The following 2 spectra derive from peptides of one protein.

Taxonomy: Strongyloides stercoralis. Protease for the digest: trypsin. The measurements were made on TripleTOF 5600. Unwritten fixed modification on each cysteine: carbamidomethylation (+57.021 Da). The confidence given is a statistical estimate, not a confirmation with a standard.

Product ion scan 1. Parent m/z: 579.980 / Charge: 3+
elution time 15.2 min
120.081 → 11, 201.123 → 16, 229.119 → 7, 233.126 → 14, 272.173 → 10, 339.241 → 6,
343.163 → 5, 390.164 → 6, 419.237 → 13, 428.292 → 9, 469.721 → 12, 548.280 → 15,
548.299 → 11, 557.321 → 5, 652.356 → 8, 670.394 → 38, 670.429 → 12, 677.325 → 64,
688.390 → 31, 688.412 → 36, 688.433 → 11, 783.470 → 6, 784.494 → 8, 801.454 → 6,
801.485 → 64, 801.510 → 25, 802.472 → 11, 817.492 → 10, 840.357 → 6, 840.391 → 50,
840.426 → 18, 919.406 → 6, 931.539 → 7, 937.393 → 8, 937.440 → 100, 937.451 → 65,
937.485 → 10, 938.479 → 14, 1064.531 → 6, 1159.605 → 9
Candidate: KPLFTTIPYEEFPR
P(correct): 99%
Peak annotations:
y7	937.440
b7	801.485
y5	677.325
y6	840.391
b6-18	670.394
b6	688.412
y4	548.280
y3	419.237
immonium F	120.081
y2	272.173
internal PYE	390.164
b3	339.241
b7-18	783.470

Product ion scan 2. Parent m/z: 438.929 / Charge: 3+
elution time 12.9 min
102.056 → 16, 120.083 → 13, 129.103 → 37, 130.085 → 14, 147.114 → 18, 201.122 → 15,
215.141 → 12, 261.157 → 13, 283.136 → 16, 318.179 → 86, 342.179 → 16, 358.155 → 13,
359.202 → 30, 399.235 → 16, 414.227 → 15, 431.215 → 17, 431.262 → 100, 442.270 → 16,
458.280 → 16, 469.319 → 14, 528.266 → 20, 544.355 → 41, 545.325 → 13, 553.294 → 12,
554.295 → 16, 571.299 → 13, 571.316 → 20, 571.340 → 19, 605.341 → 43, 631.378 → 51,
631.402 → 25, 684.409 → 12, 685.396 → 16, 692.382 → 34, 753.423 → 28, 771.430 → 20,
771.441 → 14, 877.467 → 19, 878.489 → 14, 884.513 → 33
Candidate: AKLEELSLLGNK
P(correct): 99%
Peak annotations:
y4	431.262
y3	318.179
y6	631.378
y5	544.355
y1-18	129.103
b8	884.513
b7-18	753.423
b7	771.430
b5	571.316
y1	147.114
immonium E	102.056
b4	442.270
b5-17	554.295
y1-17	130.085
y2	261.157
b6	684.409
b5-18	553.294

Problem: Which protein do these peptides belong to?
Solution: Cytosol aminopeptidase domain-containing protein (A0AAF5CS81).

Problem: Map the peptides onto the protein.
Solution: KPLFTTIPYEEFPR (115-128), AKLEELSLLGNK (157-168).

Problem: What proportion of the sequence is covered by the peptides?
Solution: 26 of 528 residues, which is 5%.